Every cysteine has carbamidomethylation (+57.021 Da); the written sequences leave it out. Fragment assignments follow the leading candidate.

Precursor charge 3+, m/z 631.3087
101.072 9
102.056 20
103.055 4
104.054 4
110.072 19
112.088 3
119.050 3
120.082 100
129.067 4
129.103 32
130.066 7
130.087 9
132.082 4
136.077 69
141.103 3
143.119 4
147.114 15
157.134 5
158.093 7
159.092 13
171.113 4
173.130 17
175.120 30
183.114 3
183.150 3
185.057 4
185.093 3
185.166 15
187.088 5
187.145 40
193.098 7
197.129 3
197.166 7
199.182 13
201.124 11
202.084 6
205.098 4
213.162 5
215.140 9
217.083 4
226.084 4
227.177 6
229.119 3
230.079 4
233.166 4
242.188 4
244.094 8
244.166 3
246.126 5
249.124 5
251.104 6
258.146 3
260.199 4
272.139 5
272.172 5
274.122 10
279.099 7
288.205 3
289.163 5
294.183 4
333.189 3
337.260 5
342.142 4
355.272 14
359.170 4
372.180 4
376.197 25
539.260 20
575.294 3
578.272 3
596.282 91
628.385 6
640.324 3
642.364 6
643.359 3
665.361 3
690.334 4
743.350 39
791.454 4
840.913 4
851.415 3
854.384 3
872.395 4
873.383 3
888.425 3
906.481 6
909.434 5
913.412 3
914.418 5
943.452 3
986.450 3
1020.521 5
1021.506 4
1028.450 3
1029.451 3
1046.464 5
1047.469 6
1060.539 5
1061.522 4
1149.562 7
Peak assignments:
175.120 y(1) +R
289.163 y(2) +N
376.197 y(3) +S
539.260 y(4) +Y
596.282 y(5) +G
743.350 y(6) +F
372.180 y(6)++
872.395 y(7) +E
242.188 b(2) +KL
355.272 b(3) +I
628.385 b(5) +SW
791.454 b(6) +Y
906.481 b(7) +D
1020.521 b(8) +N
1149.562 b(9) +E
158.093 y(1)-NH3
272.139 y(2)-NH3
359.170 y(3)-NH3
578.272 y(5)-H2O
854.384 y(7)-H2O
337.260 b(3)-H2O
173.130 IS-CO internal
183.114 IS-H2O internal
199.182 LI-CO internal
201.124 IS internal
202.084 SN internal
205.098 FG internal
226.084 NE-H2O internal
227.177 LI internal
230.079 DN internal
244.094 NE internal
246.126 SW-CO internal
251.104 YS internal
274.122 SW internal
279.099 YD internal
102.056 immonium E
112.088 immonium R-NH3
120.082 immonium F
136.077 immonium Y
159.092 immonium W
Call: KLISWYDNEFGYSNR, probability 0.99
Modified residues: none; Formula: C87H122N22O26; Precursor mass error: +7.5 ppm; Share of listed intensity explained: 63%; Protein match: Glyceraldehyde-3-phosphate dehydrogenase (GAPDH, P04406); Residues: 309-323; Organism: Homo sapiens; Neutral mass: 1890.904 Da; Residues the ladder does not order: K1-L2, S4-W5

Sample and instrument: Taxon: Homo sapiens. Ions fragmented via HCD.